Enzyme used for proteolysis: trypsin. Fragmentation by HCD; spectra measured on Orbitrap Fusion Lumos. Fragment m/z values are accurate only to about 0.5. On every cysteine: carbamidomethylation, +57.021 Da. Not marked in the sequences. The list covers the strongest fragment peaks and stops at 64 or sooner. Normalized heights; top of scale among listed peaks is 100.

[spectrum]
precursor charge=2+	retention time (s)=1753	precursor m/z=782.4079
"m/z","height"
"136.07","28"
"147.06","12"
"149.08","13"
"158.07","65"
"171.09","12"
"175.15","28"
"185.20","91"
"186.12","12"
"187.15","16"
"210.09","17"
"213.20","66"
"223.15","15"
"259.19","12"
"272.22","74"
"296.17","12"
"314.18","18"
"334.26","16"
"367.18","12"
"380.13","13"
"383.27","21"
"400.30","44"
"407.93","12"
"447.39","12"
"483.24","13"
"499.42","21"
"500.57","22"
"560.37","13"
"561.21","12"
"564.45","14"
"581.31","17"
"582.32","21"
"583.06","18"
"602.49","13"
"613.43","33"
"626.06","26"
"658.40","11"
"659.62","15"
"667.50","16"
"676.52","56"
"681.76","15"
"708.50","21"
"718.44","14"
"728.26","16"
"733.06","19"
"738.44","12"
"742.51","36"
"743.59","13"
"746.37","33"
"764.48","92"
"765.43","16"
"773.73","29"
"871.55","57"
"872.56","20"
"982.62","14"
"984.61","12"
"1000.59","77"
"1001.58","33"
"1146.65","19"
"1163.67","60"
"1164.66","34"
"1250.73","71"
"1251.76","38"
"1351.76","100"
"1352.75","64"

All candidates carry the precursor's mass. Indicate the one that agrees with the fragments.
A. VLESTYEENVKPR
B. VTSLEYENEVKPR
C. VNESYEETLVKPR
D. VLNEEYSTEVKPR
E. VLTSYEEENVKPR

E fits best.

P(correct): 99%
Explained peaks: 175.15 [y1 +R], 272.22 [y2 +P], 400.30 [y3 +K], 499.42 [y4 +V], 613.43 [y5 +N], 742.51 [y6 +E], 871.55 [y7 +E], 1000.59 [y8 +E], 1163.67 [y9 +Y], 582.32 [y9++], 1250.73 [y10 +S], 626.06 [y10++], 1351.76 [y11 +T], 676.52 [y11++], 733.06 [y12++ +L], 213.20 [b2 +VL], 314.18 [b3 +T], 564.45 [b5 +SY], 185.20 [a2], 383.27 [b4-H2O or y3-NH3], 1146.65 [b10-H2O or y9-NH3], 773.73 [precursor-H2O++], 136.07 [Imm-Y], 743.59 [y6 13C], 872.56 [y7 13C], 1001.58 [y8 13C], 1251.76 [y10 13C], 1352.75 [y11 13C]